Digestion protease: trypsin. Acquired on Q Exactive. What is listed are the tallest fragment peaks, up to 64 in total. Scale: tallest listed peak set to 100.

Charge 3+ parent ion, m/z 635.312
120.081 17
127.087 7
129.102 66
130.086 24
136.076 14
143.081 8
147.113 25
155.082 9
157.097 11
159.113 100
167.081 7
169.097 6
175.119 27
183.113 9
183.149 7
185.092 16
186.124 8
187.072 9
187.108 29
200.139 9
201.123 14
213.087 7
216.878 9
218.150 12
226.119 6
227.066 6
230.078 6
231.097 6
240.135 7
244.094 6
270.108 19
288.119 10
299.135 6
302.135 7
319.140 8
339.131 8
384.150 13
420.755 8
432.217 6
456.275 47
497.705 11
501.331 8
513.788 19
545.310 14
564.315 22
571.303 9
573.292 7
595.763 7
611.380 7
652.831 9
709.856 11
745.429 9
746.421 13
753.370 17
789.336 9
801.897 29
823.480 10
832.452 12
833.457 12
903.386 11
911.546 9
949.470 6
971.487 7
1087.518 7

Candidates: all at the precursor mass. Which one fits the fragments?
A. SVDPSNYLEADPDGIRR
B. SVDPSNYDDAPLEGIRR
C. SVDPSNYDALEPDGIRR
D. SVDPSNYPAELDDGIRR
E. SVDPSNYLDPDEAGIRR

The answer is B.

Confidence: 0.99
Peak labels: 136.076 (imm Y) | 157.097 (internal-PS-CO) | 159.113 (a(2)) | 167.081 (internal-PS-H2O) | 169.097 (b(2)-H2O) | 175.119 (y(1)) | 185.092 (internal-PS) | 187.072 (internal-DA) | 187.108 (b(2)) | 213.087 (internal-DP) | 299.135 (internal-PSN) | 302.135 (b(3)) | 420.755 (y(7)^2) | 456.275 (y(8)^2) | 501.331 (y(4)) | 513.788 (y(9)^2) | 571.303 (y(10)^2) | 652.831 (y(11)^2) | 709.856 (y(12)^2) | 753.370 (y(13)^2) | 801.897 (y(14)^2) | 823.480 (y(7)-NH3) | 911.546 (y(8))